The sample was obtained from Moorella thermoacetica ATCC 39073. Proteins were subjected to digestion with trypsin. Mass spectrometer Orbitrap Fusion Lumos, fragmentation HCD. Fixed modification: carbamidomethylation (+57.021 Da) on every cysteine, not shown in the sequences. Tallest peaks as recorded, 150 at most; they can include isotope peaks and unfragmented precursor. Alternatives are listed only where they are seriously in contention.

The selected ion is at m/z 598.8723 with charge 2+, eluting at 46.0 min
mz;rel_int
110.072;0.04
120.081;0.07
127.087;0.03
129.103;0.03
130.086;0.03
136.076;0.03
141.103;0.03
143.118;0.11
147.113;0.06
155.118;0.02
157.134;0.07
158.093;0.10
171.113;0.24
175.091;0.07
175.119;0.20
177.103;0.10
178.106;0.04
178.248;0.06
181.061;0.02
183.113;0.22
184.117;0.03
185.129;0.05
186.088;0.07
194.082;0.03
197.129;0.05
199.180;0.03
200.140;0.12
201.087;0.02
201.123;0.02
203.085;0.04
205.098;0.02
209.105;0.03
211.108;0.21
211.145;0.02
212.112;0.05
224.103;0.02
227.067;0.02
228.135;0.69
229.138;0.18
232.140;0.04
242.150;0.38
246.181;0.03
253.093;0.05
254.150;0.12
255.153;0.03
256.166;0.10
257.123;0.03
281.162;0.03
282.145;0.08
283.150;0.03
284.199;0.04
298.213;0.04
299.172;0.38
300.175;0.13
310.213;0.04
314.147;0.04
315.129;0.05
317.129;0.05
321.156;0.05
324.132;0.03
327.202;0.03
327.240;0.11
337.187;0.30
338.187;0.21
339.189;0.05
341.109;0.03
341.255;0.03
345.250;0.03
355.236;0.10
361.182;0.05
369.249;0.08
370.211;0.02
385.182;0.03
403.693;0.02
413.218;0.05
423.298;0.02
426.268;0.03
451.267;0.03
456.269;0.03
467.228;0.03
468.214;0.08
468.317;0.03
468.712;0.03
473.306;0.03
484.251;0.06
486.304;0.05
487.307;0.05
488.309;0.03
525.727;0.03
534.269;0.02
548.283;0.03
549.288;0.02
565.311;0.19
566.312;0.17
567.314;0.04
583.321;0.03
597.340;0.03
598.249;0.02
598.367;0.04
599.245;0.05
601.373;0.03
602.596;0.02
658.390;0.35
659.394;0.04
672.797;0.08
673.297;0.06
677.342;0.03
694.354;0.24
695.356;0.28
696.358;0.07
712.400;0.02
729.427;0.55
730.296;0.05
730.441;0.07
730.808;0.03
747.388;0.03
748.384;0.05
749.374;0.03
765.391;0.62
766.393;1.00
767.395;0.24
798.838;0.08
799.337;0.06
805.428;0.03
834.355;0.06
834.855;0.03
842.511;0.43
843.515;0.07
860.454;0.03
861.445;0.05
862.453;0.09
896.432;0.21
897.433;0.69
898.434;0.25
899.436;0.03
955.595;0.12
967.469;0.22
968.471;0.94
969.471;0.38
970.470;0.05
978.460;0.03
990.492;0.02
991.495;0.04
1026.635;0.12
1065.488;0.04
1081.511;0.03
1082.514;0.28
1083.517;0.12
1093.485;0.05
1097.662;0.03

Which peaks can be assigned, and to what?
147.11 is y1 +K | 246.18 is y2 +V | 345.25 is y3 +V | 473.31 is y4 +Q | 601.37 is y5 +Q | 658.39 is y6 +G | 729.43 is y7 +A | 842.51 is y8 +L | 955.60 is y9 +L | 1026.64 is y10 +A | 1097.66 is y11 +A | 171.11 is b2 +VA | 242.15 is b3 +A | 355.24 is b4 +L | 468.32 is b5 +L | 129.10 is y1-H2O | 130.09 is y1-NH3 | 327.24 is y3-H2O | 712.40 is y7-NH3 | 143.12 is a2 | 256.17 is AAL internal | 257.12 is AGQ internal | 298.21 is ALL internal | 314.15 is GQQ internal | 327.20 is QVV internal | 369.25 is AALL internal | 370.21 is LAGQ internal | 385.18 is AGQQ internal | 413.22 is GQQV internal | 659.39 is y6 isotope | 843.52 is y8 isotope

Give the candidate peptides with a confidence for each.
VAALLAGQQVVK (99%)
Likely interfering peptide: LNAMAENIYR (2+), giving 175.12 is y1 | 228.14 is b2 | 299.17 is b3 | 451.27 is y3 | 565.31 is y4 | 694.35 is y5 | 765.39 is y6 | 896.43 is y7 | 967.47 is y8 | 1081.51 is y9